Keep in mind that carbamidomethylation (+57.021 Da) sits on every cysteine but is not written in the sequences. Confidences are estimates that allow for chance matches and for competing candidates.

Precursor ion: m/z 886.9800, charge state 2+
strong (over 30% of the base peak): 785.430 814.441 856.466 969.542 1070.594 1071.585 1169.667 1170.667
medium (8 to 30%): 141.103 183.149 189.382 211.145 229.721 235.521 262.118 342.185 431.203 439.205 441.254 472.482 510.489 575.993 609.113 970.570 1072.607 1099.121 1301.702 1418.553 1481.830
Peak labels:
  785.430 y7+
  856.466 y8+
  969.542 y9+
  1070.594 y10+
  1169.667 y11+
  262.118 b2+
  183.149 internal-PI-CO
  211.145 internal-PI
  342.185 internal-PIM
  441.254 internal-PIMV
  1170.667 y11+ isotope
First choice: FNPIMVTLAPNIQTGR with an M+1 precursor
Estimated probability: 90%
Close rivals: none found
Intensity explained: 57% | Backbone bonds with an ion: 6 of 15 | Protein: TGF-beta-activated kinase 1 and MAP3K7-binding protein 2 (TAB2, Q9NYJ8) | Location: 174-189 | Protein's organism: Homo sapiens | Order not shown by the fragments: F1-N2, P3-M5, P10-R16

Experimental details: Organism of origin: Homo sapiens. Cleavage enzyme: trypsin. Fragmentation was carried out by HCD.